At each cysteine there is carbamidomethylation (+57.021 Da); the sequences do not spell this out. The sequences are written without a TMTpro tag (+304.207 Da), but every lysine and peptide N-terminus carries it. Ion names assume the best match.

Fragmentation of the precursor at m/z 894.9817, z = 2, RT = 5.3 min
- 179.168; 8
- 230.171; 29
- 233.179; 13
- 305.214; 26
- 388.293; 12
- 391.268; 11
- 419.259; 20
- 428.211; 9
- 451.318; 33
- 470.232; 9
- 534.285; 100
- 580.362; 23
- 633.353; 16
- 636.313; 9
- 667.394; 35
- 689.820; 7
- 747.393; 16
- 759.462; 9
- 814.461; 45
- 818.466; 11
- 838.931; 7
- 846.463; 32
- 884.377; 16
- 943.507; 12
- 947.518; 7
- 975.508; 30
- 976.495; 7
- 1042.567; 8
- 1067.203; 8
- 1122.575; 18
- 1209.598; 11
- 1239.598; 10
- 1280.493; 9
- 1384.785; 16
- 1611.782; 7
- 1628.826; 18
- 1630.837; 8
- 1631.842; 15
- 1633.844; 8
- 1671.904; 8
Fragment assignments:
mz,ion
451.318,y1+
580.362,y2+
667.394,y3+
814.461,y4+
943.507,y5+
1042.567,y6+
419.259,b1+
534.285,b2+
633.353,b3+
747.393,b4+
846.463,b5+
975.508,b6+
1122.575,b7+
1209.598,b8+
391.268,a1+
818.466,a5+
428.211,internal DVNV
305.214,cleaved tag
ID: NDVNVEFSEK, 0.99
Modified residues: only the fixed ones | Molecular formula: C66[13C]14H127N15[15N]4O26 | Calculated mass: 1787.9551 Da | Explained intensity: 66% | Backbone bonds with an ion: 9 of 9 | Residues whose order the peaks leave open: none

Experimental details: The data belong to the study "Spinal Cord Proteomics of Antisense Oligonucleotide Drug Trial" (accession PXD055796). Species of origin: Homo sapiens. Sample details: run type: fraction series; material: spinal cord tissue; extract: high-pH reversed-phase peptide fraction; fraction: 58. Cleaved with trypsin. MS/MS on Orbitrap Astral, fragmentation by HCD.